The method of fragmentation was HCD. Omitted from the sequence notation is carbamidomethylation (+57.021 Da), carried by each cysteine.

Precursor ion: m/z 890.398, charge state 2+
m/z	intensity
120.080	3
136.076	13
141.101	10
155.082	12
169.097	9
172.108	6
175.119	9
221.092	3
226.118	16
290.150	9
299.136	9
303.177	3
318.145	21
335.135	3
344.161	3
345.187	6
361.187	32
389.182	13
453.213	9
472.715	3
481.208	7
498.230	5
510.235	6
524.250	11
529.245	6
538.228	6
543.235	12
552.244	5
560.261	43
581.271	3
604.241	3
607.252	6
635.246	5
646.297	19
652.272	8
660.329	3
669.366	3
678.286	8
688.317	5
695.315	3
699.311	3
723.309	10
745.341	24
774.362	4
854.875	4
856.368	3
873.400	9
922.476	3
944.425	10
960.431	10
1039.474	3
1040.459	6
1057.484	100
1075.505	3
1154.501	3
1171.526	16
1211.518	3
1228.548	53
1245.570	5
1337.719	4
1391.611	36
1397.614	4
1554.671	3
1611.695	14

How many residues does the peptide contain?
A total of 16 residues.

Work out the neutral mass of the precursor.
1778.781 Da, which is the difference m/z − 1.00728 multiplied by 2.

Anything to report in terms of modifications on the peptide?
None.

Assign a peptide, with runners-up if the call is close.
APGYYGNPSQGQPCQR
Estimated probability: 99%
Close rivals: none

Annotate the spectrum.
y1+ at 175.119, y2+ at 303.177, y4+ at 560.261, y5+ at 688.317, y6+ at 745.341, y7+ at 873.400, y8+ at 960.431, y9+ at 1057.484, y9++ at 529.245, y10+ at 1171.526, y11+ at 1228.548, y12+ at 1391.611, y13+ at 1554.671, y14+ at 1611.695, y15++ at 854.875, b2+ at 169.097, b3+ at 226.118, b4+ at 389.182, b5+ at 552.244, b7+ at 723.309, y4-NH3+ at 543.235, y7-NH3+ at 856.368, y9-H2O+ at 1039.474, y9-NH3+ at 1040.459, y10-NH3+ at 1154.501, y11-NH3+ at 1211.518, a2+ at 141.101, a4+ at 361.187, a5+ at 524.250, a7+ at 695.315, int(PG) at 155.082, int(GY) at 221.092, int(NPS) at 299.136, int(PGY) at 318.145, int(YGN) at 335.135, int(PGYY) at 481.208, int(PSQGQ) at 498.230, int(PGYYG) at 538.228, int(PGYYGN) at 652.272, Y immonium at 136.076